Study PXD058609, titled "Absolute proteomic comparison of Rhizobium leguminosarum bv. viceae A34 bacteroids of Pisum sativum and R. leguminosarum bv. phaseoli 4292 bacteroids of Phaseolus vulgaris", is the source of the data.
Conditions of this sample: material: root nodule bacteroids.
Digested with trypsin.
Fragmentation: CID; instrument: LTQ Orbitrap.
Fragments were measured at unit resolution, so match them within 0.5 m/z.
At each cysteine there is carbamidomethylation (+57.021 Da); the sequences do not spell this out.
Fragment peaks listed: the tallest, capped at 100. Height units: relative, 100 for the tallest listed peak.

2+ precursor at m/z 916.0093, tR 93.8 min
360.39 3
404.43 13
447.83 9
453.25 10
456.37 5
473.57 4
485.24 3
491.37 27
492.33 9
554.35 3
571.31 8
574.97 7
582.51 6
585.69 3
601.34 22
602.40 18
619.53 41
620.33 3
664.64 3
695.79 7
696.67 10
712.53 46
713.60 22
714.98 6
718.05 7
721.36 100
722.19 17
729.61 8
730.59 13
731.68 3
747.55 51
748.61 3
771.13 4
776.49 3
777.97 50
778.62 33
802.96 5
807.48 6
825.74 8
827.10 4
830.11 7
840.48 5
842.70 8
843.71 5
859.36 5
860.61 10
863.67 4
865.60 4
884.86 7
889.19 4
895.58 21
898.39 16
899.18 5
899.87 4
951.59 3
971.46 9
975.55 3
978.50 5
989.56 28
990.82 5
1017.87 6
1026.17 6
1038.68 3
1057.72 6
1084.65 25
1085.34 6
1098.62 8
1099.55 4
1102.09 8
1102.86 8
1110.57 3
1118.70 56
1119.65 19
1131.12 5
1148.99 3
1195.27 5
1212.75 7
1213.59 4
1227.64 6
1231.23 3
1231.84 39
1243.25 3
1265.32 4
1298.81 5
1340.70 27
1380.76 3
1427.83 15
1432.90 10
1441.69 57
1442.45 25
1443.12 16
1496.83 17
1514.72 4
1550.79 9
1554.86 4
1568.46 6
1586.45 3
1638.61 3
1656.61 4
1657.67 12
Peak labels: 404.43 = y4 | 491.37 = y5 | 619.53 = y6 | 747.55 = y7 | 860.61 = y8 | 989.56 = y9 | 1118.70 = y10 | 1231.84 = y11 | 1441.69 = y13 | 721.36 = y13++ | 1554.86 = y14 | 777.97 = y14++ | 1084.65 = b9 | 1212.75 = b10 | 1340.70 = b11 | 1427.83 = b12 | 601.34 = y6-H2O | 730.59 = y7-NH3 | 712.53 = y13-H2O++ | 582.51 = b5-H2O | 1496.83 = b13-H2O | 971.46 = b8 or y9-H2O | 492.33 = y5 iso1 | 731.68 = y7-NH3 iso1 | 748.61 = y7 iso1 | 1119.65 = y10 iso1
Candidates:
- YLLPILEEIQQSSAAR (very high, 99%)
Modified residues: none | Mass error: +8.4 ppm | Matched intensity: 57% | Backbone bonds with an ion: 10 of 15 | Species: Rhizobium leguminosarum | Neutral mass: 1830.004 Da | Order not shown by the fragments: Y1-L2, P4-I5, S13-R16